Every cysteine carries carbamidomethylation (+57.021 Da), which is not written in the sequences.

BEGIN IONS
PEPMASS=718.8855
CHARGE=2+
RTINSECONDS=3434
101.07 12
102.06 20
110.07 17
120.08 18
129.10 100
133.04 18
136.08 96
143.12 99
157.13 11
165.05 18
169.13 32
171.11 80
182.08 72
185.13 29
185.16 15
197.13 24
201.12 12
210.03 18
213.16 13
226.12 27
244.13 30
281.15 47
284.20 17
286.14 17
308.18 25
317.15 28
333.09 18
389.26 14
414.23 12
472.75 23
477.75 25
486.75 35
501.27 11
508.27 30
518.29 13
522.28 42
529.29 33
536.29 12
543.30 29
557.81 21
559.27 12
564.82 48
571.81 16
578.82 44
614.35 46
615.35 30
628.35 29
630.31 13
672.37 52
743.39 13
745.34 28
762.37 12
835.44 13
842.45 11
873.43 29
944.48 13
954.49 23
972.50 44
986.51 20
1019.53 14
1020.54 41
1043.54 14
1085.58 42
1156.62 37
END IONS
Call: GLDKSEDKVIAVY
Match probability: 0.99
Modifications: none
Formula: C64H105N15O22
Observed mass: 1435.756 Da
Ion assignments: 102.06 immonium E | 136.08 immonium Y | 143.12 a2 | 157.13 internal IA-CO | 171.11 b2 | 182.08 y1 | 185.13 internal IA | 185.16 internal VI-CO | 213.16 internal VI | 244.13 internal DK | 281.15 y2 | 284.20 internal VIA | 286.14 b3 | 414.23 b4 | 477.75 b9-H2O(2+) | 486.75 b9(2+) | 501.27 b5 | 543.30 b10(2+) | 578.82 b11(2+) | 628.35 b12(2+) | 630.31 b6 | 745.34 b7 | 873.43 b8 | 954.49 b9-H2O | 972.50 b9 | 1085.58 b10 | 1156.62 b11

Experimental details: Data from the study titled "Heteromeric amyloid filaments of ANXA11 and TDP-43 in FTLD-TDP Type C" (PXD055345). The sample comes from Homo sapiens. Sample details: material: prefrontal cortex, sarkosyl-insoluble filament extract; clinical group: FTLD-TDP type C; extract: sarkosyl-insoluble, chymotrypsin digest; fraction: 1. For digestion, chymotrypsin was used. How were the spectra acquired? On Q Exactive Plus, using HCD.